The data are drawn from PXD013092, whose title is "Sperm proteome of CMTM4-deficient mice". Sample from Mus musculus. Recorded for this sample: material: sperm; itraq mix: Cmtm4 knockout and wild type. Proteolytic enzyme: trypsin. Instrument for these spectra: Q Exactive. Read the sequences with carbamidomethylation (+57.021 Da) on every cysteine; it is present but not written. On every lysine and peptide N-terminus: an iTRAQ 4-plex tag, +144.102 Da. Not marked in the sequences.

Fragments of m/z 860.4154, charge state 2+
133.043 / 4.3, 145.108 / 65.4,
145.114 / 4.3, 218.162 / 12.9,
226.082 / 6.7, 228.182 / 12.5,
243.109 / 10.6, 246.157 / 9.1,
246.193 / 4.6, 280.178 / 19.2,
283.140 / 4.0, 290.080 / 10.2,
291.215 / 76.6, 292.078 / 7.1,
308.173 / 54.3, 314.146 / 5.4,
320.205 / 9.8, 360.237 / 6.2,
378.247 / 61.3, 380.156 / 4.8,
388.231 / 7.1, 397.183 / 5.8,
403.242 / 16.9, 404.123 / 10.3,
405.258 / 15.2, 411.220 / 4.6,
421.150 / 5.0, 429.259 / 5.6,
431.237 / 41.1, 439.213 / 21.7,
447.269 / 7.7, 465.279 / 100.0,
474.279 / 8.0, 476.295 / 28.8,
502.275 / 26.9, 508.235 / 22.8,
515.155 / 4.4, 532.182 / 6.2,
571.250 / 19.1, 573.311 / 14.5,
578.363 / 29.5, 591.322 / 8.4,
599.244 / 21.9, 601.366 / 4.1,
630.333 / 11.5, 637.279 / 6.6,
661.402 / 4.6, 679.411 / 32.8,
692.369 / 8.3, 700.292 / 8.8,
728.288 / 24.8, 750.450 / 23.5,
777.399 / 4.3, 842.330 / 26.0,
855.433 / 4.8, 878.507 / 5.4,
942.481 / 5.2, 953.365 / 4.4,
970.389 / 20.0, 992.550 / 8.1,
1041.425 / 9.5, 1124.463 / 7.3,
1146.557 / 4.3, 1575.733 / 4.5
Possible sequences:
- YMCENQATISSK [high]
PTMs: only the fixed ones
Formula: C66[13C]6H118N18[15N]2O24S2
Precursor mass error: -2.8 ppm
Share of listed intensity explained: 68%
Protein: Albumin (Alb, P07724)
Taxon: Mus musculus
Identified fragments:
133.043 / 4.3 (imm(C(cam))), 145.108 / 65.4 (intact tag),
145.114 / 4.3 (?), 218.162 / 12.9 (?),
226.082 / 6.7 (?), 228.182 / 12.5 (?),
243.109 / 10.6 (internal NQ), 246.157 / 9.1 (?),
246.193 / 4.6 (?), 280.178 / 19.2 (a1),
283.140 / 4.0 (?), 290.080 / 10.2 (internal CE),
291.215 / 76.6 (y1), 292.078 / 7.1 (internal MC),
308.173 / 54.3 (b1), 314.146 / 5.4 (internal NQA),
320.205 / 9.8 (?), 360.237 / 6.2 (y2-18),
378.247 / 61.3 (y2), 380.156 / 4.8 (?),
388.231 / 7.1 (?), 397.183 / 5.8 (?),
403.242 / 16.9 (?), 404.123 / 10.3 (internal CEN),
405.258 / 15.2 (?), 411.220 / 4.6 (a2),
421.150 / 5.0 (?), 429.259 / 5.6 (?),
431.237 / 41.1 (?), 439.213 / 21.7 (b2),
447.269 / 7.7 (y3-18), 465.279 / 100.0 (y3),
474.279 / 8.0 (?), 476.295 / 28.8 (?),
502.275 / 26.9 (?), 508.235 / 22.8 (?),
515.155 / 4.4 (?), 532.182 / 6.2 (internal CENQ),
571.250 / 19.1 (a3), 573.311 / 14.5 (?),
578.363 / 29.5 (y4), 591.322 / 8.4 (?),
599.244 / 21.9 (b3), 601.366 / 4.1 (?),
630.333 / 11.5 (?), 637.279 / 6.6 (?),
661.402 / 4.6 (y5-18), 679.411 / 32.8 (y5),
692.369 / 8.3 (?), 700.292 / 8.8 (a4),
728.288 / 24.8 (b4), 750.450 / 23.5 (y6),
777.399 / 4.3 (?), 842.330 / 26.0 (b5),
855.433 / 4.8 (?), 878.507 / 5.4 (y7),
942.481 / 5.2 (?), 953.365 / 4.4 (b6-17),
970.389 / 20.0 (b6), 992.550 / 8.1 (y8),
1041.425 / 9.5 (b7), 1124.463 / 7.3 (b8-18),
1146.557 / 4.3 (?), 1575.733 / 4.5 (?)